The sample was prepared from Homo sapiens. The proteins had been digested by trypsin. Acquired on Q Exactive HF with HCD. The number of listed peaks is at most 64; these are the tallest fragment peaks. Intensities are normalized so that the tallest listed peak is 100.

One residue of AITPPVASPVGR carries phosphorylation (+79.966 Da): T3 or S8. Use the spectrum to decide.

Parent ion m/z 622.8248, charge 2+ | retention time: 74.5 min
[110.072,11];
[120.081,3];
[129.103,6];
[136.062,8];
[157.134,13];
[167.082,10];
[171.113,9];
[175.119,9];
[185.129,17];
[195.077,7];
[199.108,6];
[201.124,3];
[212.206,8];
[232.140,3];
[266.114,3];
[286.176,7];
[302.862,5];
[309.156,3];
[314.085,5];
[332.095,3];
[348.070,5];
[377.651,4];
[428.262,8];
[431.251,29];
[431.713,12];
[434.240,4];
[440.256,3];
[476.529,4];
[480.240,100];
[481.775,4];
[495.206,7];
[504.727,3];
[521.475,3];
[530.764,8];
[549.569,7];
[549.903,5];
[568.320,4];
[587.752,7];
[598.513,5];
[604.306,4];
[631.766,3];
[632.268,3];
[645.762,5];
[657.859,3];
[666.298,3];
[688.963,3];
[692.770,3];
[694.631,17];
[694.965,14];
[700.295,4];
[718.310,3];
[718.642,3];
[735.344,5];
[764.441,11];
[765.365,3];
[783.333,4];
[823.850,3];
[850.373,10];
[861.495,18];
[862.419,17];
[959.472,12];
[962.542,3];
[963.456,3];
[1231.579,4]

The location is S8: AITPPVAS[+79.9663]PVGR. S8 fits y8++ at 431.713, y9++ at 480.240 and y8 at 862.419; the alternative, T3, fails to.

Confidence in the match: confident
Explained peaks: 480.240 = y9++; 431.251 = y9-H3PO4++; 861.495 = y9-H3PO4; 185.129 = b2; 862.419 = y8; 157.134 = a2; 431.713 = y8++; 959.472 = y9; 764.441 = y8-H3PO4; 171.113 = int. VA; 175.119 = y1; 530.764 = y10++; 428.262 = y4; 286.176 = b3; 199.108 = int. TP; 568.320 = y6-H3PO4; 481.775 = y10-H3PO4++; 232.140 = y2; 962.542 = y10-H3PO4; 765.365 = y7; 666.298 = y6